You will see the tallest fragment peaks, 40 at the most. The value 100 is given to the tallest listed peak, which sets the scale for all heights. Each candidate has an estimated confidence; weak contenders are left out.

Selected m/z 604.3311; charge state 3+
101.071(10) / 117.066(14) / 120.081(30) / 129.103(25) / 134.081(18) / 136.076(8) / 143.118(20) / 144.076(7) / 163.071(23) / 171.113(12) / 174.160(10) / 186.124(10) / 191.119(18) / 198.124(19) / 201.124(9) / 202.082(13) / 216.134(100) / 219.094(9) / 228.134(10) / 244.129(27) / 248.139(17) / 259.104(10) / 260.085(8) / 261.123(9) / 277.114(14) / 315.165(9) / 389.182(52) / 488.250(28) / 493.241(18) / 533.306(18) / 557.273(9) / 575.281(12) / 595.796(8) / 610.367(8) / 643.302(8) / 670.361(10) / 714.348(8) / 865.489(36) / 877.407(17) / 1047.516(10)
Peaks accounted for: 610.367 = y6, 865.489 = y9 +PGT, 101.071 = a1, 248.139 = a2, 120.081 = imm. F
Call: [Carbamidomethyl]-AFGSGIDIKPGTPPIAGR
Estimated confidence: 25%
Next best: AFGSGID[Carbamidomethyl]IKPGTPPIAGR (10%)
Precursor neutral mass: 1809.971 Da

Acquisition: Species of origin: Homo sapiens. Recorded for this sample: material: CD4+ T helper cells (TH0 culture); treatment: UV crosslinking; extract: oligo-dT RNA interactome capture eluate, RNase treated. Proteolysis: trypsin. The spectra come from Q Exactive HF, and fragmentation was by HCD.